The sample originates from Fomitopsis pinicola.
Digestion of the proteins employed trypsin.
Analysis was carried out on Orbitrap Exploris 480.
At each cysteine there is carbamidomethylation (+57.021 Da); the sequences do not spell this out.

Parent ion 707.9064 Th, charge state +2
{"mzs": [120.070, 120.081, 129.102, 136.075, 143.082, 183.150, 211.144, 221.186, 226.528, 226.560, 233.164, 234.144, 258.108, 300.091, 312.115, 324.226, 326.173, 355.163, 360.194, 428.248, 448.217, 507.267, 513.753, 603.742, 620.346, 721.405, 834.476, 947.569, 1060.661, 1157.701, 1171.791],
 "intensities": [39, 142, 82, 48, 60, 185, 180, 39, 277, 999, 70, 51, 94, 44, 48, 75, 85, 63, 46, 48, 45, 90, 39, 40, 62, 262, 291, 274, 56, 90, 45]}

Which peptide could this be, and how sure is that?
AADPILLTLFANR
How sure: 0.99

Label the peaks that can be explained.
120.081 → F immonium
143.082 → b2
258.108 → b3
324.226 → PIL internal
326.173 → DPI internal
355.163 → b4
360.194 → y3
507.267 → y4
620.346 → y5
721.405 → y6
834.476 → y7
947.569 → y8
1060.661 → y9
1157.701 → y10

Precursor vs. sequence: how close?
Against the calculated m/z of 707.9063, the error is +0.2 ppm.